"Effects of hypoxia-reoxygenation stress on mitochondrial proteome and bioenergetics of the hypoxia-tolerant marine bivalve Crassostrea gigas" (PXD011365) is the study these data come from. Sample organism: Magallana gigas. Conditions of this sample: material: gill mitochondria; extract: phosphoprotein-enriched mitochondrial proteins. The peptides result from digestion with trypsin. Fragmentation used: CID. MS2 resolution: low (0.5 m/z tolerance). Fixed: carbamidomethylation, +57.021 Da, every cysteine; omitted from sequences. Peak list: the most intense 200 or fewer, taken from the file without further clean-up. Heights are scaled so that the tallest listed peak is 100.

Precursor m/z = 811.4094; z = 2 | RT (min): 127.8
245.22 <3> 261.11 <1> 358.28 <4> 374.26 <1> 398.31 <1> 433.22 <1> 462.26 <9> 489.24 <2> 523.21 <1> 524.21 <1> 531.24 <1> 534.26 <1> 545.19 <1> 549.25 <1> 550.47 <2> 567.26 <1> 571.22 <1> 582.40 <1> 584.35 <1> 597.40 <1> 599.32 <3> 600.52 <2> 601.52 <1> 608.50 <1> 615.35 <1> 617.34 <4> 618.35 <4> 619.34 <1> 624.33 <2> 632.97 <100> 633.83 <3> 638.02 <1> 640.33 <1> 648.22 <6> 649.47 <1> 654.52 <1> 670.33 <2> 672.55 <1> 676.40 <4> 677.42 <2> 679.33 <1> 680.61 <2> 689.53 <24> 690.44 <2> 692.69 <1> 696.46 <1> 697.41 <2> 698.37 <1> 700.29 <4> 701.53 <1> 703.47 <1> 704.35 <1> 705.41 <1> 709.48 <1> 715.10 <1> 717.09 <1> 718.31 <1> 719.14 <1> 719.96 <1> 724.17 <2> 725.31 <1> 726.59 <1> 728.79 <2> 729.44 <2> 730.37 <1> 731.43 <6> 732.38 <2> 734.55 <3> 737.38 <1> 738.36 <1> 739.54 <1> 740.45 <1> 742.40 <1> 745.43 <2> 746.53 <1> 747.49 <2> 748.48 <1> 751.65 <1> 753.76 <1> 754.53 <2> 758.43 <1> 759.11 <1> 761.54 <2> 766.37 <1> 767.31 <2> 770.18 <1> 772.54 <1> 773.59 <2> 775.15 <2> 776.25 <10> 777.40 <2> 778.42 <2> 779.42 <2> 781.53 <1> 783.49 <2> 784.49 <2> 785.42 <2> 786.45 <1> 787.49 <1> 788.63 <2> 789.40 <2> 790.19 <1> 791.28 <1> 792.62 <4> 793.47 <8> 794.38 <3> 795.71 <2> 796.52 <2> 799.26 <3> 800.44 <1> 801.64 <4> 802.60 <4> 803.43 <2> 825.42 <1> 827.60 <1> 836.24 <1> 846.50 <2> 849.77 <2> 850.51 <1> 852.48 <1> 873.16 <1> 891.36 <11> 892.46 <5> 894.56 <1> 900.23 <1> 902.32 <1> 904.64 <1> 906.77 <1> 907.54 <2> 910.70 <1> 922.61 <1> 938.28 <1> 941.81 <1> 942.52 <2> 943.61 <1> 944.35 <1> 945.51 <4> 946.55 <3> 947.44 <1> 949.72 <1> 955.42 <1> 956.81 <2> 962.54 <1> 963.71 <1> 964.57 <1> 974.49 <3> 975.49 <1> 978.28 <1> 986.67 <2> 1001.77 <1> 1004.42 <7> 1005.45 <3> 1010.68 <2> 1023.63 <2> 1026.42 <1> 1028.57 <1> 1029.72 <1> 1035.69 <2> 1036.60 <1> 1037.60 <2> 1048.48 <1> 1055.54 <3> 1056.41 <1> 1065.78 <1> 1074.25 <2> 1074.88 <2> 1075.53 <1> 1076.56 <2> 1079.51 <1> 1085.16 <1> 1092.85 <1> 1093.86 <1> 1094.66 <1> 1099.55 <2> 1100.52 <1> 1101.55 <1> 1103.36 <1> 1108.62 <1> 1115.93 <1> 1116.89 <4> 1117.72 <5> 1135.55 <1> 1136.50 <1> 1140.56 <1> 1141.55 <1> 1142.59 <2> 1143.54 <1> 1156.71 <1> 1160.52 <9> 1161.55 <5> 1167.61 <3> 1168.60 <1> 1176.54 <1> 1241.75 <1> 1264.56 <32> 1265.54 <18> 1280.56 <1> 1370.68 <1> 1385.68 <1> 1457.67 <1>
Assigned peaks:
462.26  y(4)
648.22  y(5)
776.25  y(6)
891.36  y(7)
1004.42  y(8)
1167.61  y(9)
1264.56  y(10)
632.97  y(10) 2+
689.53  y(11) 2+
245.22  b(2)
358.28  b(3)
618.35  b(5)
731.43  b(6)
846.50  b(7)
974.49  b(8)
1160.52  b(9)
619.34  b(5) isotope
732.38  b(6) isotope
777.40  y(6) isotope
892.46  y(7) isotope
975.49  b(8) isotope
1005.45  y(8) isotope
1161.55  b(9) isotope
1168.60  y(9) isotope
1265.54  y(10) isotope
Interpretation: MIIPYIDKWPQAM(ox)
Conf.: almost certain, 99%
PTMs: oxidation on M13 | Monoisotopic mass: 1620.8044 Da | Mass error: -0.1 ppm | Explained intensity: 51% | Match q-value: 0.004 | Observed mass: 1620.804 Da | Order not shown by the fragments: M1-I2, P10-M13